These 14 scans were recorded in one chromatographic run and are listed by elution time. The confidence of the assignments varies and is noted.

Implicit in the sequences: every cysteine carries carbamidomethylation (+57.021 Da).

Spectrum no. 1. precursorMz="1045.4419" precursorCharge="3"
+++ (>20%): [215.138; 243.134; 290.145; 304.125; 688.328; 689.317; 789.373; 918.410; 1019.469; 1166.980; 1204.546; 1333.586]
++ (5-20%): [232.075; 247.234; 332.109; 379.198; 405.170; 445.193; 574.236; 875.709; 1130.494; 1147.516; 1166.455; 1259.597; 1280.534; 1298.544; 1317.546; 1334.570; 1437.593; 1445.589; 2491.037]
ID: LESDENICEAHAACAQ[Deamidated]EGQTETPSVDDR at M+1, 45% or LESDENICEAHAACAQEGQTETPSVDDR at M+2, 35%
A deamidated peptide is hard to tell from a heavier isotope of the unmodified one.
Precursor neutral mass: 3133.304 Da (M+1 peak)
Peak labels under the best match:
290.145 y2
405.170 y3
688.328 y6
789.373 y7
918.410 y8
1019.469 y9
1147.516 y10
1204.546 y11
1333.586 y12
1166.980 y21++
1280.534 y23++
243.134 b2
445.193 b4
574.236 b5
1298.544 b11
1130.494 y10-NH3
1445.589 y13-NH3
1437.593 y26-NH3++
215.138 a2
232.075 internal-AC
332.109 internal-ESD

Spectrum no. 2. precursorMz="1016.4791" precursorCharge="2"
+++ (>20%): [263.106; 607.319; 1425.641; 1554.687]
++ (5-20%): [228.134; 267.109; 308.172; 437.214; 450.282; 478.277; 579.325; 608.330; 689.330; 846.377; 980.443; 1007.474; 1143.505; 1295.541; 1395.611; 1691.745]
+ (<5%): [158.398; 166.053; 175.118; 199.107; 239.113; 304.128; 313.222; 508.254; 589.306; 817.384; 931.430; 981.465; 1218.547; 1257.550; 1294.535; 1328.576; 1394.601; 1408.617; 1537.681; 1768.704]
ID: not identified
Precursor neutral mass: 2030.944 Da

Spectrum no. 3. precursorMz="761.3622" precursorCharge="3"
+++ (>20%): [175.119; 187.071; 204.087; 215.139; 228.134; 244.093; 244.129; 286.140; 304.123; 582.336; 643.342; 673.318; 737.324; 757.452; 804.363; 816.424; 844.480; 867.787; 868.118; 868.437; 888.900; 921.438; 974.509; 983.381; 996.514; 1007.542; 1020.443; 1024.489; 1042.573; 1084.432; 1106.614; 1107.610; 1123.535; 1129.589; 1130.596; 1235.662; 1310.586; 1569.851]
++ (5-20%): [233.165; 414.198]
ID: IPSAVGYQPTLATDMGTM[Oxidation]QER, 85%
Matched intensity: 20%
Precursor neutral mass: 2281.065 Da
Residues the ladder does not order: I1-Q8, P9-A12, D14-M15, G16-E20
Peak labels:
175.119 y1
737.324 y6
983.381 y8
1084.432 y9
816.424 b8
804.363 y7-CH4SO
1020.443 y9-CH4SO
996.514 b10-H2O

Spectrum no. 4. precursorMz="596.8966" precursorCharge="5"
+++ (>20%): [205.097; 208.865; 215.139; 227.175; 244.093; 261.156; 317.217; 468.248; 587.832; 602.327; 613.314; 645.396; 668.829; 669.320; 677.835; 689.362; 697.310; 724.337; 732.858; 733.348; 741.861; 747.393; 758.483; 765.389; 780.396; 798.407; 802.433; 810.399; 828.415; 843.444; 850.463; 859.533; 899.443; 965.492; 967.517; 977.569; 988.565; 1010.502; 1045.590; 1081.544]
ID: ALEEAKQELEDQLQEEEDKVNHLNK at M+1, 90%
Matched intensity: 26%
Precursor neutral mass: 2979.447 Da (M+1 peak)
Residues the ladder does not order: A1-E8, L9-Q12, D18-L23, N24-K25
Peak labels:
261.156 y2
967.517 y8
613.314 y10++
677.835 y11++
741.861 y12++
798.407 y13++
899.443 b8
668.829 y11-H2O++
669.320 y11-NH3++
732.858 y12-H2O++
733.348 y12-NH3++

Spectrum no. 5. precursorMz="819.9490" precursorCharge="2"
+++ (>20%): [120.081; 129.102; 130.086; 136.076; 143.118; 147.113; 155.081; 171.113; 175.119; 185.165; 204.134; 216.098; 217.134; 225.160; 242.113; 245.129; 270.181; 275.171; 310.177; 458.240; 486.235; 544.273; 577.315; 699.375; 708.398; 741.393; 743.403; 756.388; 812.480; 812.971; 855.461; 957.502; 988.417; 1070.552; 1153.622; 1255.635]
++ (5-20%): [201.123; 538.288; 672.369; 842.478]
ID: VAVIGQSQFGLEVYK at M+1, 99%
Matched intensity: 48%
Precursor neutral mass: 1637.883 Da (M+1 peak)
Residues the ladder does not order: V1-A2, G5-Q6, S7-Q8, G10-L11, E12-V13
Peak labels:
147.113 y1
310.177 y2
538.288 y4
708.398 y6
855.461 y7
1070.552 y9
1255.635 y11
171.113 b2
270.181 b3
129.102 y1-H2O
130.086 y1-NH3
143.118 a2
216.098 internal-QS
120.081 F immonium
136.076 Y immonium

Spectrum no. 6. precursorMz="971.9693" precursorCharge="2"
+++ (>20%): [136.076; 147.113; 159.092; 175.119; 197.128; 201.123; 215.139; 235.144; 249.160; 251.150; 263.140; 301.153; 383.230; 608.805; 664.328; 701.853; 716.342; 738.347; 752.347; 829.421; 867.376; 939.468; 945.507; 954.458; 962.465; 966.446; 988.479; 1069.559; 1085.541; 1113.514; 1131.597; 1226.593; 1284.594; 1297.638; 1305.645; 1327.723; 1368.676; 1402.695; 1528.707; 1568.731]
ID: KGDLCAALFVDNNWYR at M+1, 99%
Matched intensity: 51%
Precursor neutral mass: 1941.924 Da (M+1 peak)
Residues the ladder does not order: K1-D3, N12-Y15
Peak labels:
175.119 y1
752.347 y5
867.376 y6
966.446 y7
1113.514 y8
1226.593 y9
1297.638 y10
1368.676 y11
1528.707 y12
301.153 b3
716.342 b7
829.421 b8
962.465 prec-H2O++
136.076 Y immonium
159.092 W immonium

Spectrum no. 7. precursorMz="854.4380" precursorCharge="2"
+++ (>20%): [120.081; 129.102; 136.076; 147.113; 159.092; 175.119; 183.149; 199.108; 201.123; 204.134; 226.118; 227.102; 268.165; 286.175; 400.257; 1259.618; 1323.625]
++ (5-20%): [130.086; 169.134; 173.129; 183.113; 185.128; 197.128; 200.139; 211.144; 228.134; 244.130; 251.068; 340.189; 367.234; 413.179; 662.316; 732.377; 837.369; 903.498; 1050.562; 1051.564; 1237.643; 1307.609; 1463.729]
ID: DKPEWFFELNPVGK at M+2, 75% or DKPEWFFELN[Deamidated]PVGK at M+1, 15%
A deamidated peptide is hard to tell from a heavier isotope of the unmodified one.
Precursor neutral mass: 1706.861 Da (M+2 peak)
Peak labels under the best match:
147.113 y1
204.134 y2
400.257 y4
903.498 y8
1050.562 y9
244.130 b2
129.102 y1-H2O
130.086 y1-NH3
286.175 y3-NH3
226.118 b2-H2O
227.102 b2-NH3
120.081 F immonium
159.092 W immonium
1051.564 y9 isotope

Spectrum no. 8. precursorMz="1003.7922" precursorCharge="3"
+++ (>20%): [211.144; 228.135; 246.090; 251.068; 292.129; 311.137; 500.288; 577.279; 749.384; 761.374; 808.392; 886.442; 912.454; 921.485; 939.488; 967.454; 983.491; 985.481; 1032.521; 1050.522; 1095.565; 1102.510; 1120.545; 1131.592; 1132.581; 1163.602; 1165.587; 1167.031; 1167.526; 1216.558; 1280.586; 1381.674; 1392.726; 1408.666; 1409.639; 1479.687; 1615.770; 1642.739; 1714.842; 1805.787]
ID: ALMNFVEAQAQYYAQCHAYMTELQK at M+1, 85%
Matched intensity: 29%
Precursor neutral mass: 3008.355 Da (M+1 peak)
Residues the ladder does not order: A1-F5, A8-Q11, A14-Q15, M20-K25
Peak labels:
749.384 y6
912.454 y7
983.491 y8
1120.545 y9
1280.586 y10
1479.687 y12
1642.739 y13
1805.787 y14
1102.510 y18++
1167.031 y19++
1216.558 y20++
577.279 b5
1167.526 y19++ isotope

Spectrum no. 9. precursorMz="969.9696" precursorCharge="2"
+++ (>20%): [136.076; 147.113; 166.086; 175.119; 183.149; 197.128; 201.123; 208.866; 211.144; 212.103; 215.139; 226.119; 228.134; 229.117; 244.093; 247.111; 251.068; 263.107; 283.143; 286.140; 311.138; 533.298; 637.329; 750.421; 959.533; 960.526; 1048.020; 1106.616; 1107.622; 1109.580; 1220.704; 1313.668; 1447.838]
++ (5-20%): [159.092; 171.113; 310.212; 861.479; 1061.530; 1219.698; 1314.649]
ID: YFVSQ[Deamidated]GFEMVIGQSFAK, 50% or YFVSQGFEMVIGQSFAK at M+1, 20%
A deamidated peptide is hard to tell from a heavier isotope of the unmodified one.
Precursor neutral mass: 1937.925 Da
Peak labels under the best match:
147.113 y1
637.329 y6
750.421 y7
1109.580 y10
1313.668 y12
311.138 b2
201.123 y2-NH3
283.143 a2
136.076 Y immonium

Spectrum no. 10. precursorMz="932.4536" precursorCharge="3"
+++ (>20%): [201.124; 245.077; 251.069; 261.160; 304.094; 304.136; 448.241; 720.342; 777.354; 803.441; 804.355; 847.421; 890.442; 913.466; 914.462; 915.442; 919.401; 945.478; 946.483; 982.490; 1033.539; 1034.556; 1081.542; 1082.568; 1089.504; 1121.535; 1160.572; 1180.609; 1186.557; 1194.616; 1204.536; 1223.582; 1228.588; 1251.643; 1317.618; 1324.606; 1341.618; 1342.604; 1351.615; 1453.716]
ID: LAEM[Oxidation]MNSLLSDLGEIGNVIGGNAAEMK at M+2, 25% or LAEMM[Oxidation]NSLLSDLGEIGNVIGGNAAEMK at M+2, 25% or LAEM[Oxidation]MN[Deamidated]SLLSDLGEIGNVIGGNAAEMK at M+1, 10%
Precursor neutral mass: 2794.339 Da (M+2 peak)
Peak labels under the best match:
720.342 y7
777.354 y8
890.442 y9
1160.572 y12
1089.504 b10-NH3
1204.536 b11-NH3
1317.618 b12-NH3

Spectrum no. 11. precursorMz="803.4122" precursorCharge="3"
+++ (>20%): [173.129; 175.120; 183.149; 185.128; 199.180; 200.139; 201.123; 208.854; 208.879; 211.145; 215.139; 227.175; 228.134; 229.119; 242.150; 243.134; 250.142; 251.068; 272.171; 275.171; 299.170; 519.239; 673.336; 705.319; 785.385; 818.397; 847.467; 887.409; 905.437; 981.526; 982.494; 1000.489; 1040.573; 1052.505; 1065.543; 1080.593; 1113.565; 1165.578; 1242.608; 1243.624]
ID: IAQETQSELLELFSIWDEAGK at M+1, 99%
Matched intensity: 36%
Precursor neutral mass: 2407.215 Da (M+1 peak)
Residues the ladder does not order: I1-A2, Q3-E8, D17-E18, A19-K21
Peak labels:
275.171 y3
519.239 y5
705.319 y6
818.397 y7
905.437 y8
1052.505 y9
1165.578 y10
185.128 b2
887.409 b8
1000.489 b9
1113.565 b10
1242.608 b11
982.494 b9-H2O

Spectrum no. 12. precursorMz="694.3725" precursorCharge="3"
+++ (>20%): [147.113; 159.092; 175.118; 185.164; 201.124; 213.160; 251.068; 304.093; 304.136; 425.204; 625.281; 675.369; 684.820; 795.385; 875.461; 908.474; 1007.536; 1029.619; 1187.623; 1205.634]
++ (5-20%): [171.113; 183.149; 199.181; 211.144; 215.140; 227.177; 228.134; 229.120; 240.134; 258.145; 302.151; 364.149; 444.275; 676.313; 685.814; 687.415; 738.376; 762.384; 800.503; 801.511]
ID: IVWSEFLPTVIGLAEYDK at M+1, 99%
Matched intensity: 57%
Precursor neutral mass: 2080.096 Da (M+1 peak)
Residues the ladder does not order: I1-V2, W3-F6, P8-T9, A14-E15, Y16-D17
Peak labels:
147.113 y1
425.204 y3
625.281 y5
738.376 y6
795.385 y7
908.474 y8
1007.536 y9
1205.634 y11
213.160 b2
762.384 b6
875.461 b7
304.136 y5-H2O++
1187.623 y11-H2O
185.164 a2
171.113 internal-IG
183.149 internal-LP-CO
201.124 internal-TV
211.144 internal-LP
364.149 internal-SEF
159.092 W immonium

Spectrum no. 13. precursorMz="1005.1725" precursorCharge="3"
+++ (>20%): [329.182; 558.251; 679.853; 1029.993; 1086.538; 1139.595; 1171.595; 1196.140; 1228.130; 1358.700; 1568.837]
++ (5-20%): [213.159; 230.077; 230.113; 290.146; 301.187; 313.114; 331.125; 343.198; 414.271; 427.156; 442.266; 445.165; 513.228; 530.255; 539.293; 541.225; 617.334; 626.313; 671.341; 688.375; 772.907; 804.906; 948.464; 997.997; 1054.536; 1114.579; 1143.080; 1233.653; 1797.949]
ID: NDTNLIGLLYTADLMDLIGFDRIEER at M+3, 60%
Precursor neutral mass: 3012.496 Da (M+3 peak)
Peak labels:
230.077 b2
331.125 b3
445.165 b4
558.251 b5
671.341 b6
313.114 b3-H2O
427.156 b4-H2O
541.225 b5-NH3
530.255 a5

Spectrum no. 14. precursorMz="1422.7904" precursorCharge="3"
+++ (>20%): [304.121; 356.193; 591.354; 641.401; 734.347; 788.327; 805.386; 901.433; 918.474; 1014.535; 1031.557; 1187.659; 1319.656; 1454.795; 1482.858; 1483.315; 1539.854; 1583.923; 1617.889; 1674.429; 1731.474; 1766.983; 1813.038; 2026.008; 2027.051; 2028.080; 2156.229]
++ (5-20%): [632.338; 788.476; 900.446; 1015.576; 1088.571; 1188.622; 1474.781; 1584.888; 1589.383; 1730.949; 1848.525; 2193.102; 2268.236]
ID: NIQSQYAILGVLGPNSTQLLQTLTQTPLKENLFPANIVK at M+1, 90%
Matched intensity: 70%
Precursor neutral mass: 4265.349 Da (M+1 peak)
Residues the ladder does not order: N1-Q3, S4-Y6, G13-P14, N15-L23, T24-Q25, P27-E30, N31-L32, P34-K39
Peak labels:
641.401 y6
788.476 y7
1015.576 y9
1482.858 y13
1583.923 y14
1813.038 y16
1483.315 y27++
1539.854 y28++
1589.383 y29++
1617.889 y30++
1674.429 y31++
356.193 b3
734.347 b6
805.386 b7
918.474 b8
1031.557 b9
1088.571 b10
1187.659 b11
1454.795 b14
1474.781 y27-NH3++
900.446 b8-H2O
901.433 b8-NH3
1014.535 b9-NH3
1730.949 b32-NH3++

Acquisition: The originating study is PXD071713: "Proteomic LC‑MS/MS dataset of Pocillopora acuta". The sample was taken from Pocillopora acuta. Sample details: material: whole larvae (pool of 10); time: stage 4 settler. Digestion of the proteins employed trypsin. The measurements used Q Exactive HF as the mass spectrometer and HCD for fragmentation.